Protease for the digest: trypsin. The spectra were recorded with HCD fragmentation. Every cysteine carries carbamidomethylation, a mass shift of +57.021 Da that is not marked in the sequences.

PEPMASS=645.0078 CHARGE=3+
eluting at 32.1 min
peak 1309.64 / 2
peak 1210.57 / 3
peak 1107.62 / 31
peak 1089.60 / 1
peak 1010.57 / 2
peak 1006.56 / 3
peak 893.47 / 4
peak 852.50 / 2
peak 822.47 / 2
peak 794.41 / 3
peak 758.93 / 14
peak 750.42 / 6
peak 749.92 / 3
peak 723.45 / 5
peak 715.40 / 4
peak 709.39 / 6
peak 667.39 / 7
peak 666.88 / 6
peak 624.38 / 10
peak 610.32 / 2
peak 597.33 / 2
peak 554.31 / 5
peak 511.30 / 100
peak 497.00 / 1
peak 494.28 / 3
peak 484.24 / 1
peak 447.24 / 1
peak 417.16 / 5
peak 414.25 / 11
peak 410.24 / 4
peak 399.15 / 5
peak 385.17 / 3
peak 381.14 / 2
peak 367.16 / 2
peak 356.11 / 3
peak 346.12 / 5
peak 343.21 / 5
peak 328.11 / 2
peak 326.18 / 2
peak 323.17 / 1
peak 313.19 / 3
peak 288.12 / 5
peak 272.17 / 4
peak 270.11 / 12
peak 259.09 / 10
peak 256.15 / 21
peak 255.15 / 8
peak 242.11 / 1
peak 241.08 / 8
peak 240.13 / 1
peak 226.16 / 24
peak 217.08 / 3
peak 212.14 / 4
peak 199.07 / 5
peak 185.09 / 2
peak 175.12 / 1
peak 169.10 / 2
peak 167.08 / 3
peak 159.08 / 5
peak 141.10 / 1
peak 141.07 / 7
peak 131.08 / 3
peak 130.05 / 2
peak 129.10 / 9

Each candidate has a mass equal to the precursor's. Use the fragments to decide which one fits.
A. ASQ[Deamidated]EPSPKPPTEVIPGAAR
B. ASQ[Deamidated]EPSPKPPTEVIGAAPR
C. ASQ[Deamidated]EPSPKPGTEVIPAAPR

C, namely ASQ[Deamidated]EPSPKPGTEVIPAAPR. Matched b and y ion counts: 9 for A, 12 for B and 19 for C.

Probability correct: 0.99
Labelled peaks: 511.30 y5 | 1107.62 y11 | 226.16 int. PK | 256.15 y5^2 | 758.93 y15^2 | 270.11 b3-18 | 414.25 y4 | 624.38 y6 | 259.09 int. Q[Deamidated]E | 241.08 int. Q[Deamidated]E-18 | 255.15 y2-17 | 667.39 y13^2 iso1 | 141.07 b2-18 | 750.42 y15-17^2 | 666.88 y13^2 | 199.07 int. SQ[Deamidated]-18 | 723.45 y7 | 417.16 b4 | 399.15 b4-18 | 288.12 b3 | 554.31 y11^2 | 159.08 b2 | 346.12 int. SQ[Deamidated]E | 343.21 y3 | 410.24 int. PSPK | 272.17 y2 | 494.28 y5-17 | 167.08 int. PS-18 | 385.17 int. PGTE | 749.92 y15-18^2 | 217.08 int. SQ[Deamidated] | 1210.57 b12 | 313.19 int. SPK | 131.08 a2 | 169.10 int. PA | 1309.64 b13 | 328.11 int. SQ[Deamidated]E-18 | 185.09 int. PS | 610.32 int. PKPGTE | 852.50 y8 | 326.18 y3-17 | 597.33 int. PGTEVI | 1010.57 y10 | 141.10 int. PA-28 | 175.12 y1 | 1089.60 y11-18 | 484.24 int. PGTEV | 240.13 int. PAA